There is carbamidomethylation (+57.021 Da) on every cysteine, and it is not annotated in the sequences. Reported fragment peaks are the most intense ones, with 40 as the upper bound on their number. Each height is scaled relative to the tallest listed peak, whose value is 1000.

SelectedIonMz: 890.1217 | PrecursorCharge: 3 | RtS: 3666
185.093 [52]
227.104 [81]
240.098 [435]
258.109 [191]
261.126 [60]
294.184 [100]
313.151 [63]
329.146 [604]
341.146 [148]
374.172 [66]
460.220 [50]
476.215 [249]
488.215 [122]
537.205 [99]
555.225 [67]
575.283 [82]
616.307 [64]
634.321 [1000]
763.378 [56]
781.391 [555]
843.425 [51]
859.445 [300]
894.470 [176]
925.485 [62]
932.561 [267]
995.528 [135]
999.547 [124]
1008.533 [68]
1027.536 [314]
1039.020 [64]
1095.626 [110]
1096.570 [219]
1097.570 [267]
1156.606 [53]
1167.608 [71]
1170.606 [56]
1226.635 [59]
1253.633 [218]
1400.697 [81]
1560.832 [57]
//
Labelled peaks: 227.104: int(PE); 240.098: b2-H2O; 258.109: b2; 294.184: y2; 329.146: b3; 341.146: int(PGGE); 374.172: int(PEF); 476.215: b4; 488.215: int(PGGEF); 575.283: b5; 616.307: y6-H2O; 634.321: y6; 763.378: y7-H2O; 781.391: y7; 859.445: b7; 894.470: y8; 995.528: y9; 999.547: a9; 1027.536: b9; 1039.020: y19-NH3^2+; 1096.570: y10; 1097.570: y10 M+1; 1167.608: y11; 1170.606: y21^2+; 1253.633: b11; 1400.697: b12
Putative peptide: [Acetyl]-SQAFVQRPAPEFTATTLFPGGEFK, probability 99%
Calculated mass: 2667.3333 Da; Matched intensity: 84%; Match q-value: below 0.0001; Protein: thioredoxin-dependent peroxiredoxin (FUG_LOCUS133070, A0A2H3GUK9); Residues the ladder does not order: S1-Q2, Q6-R7, P8-A9, P10-E11, P19-E22, F23-K24

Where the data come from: Material from Fusarium graminearum was analysed. The study characterises heat shock-induced stress granule-like structures in the wheat pathogen Fusarium graminearum, using purification followed by RNA-seq and proteomics. Proteins in the stress granule-enriched fraction were compared with whole-cell lysate under heat shock to find putative stress granule components, such as the mRNA export factor FgYra1. Experimental condition: extract: stress granule-enriched fraction. The digestion used trypsin. Instrument | Q Exactive.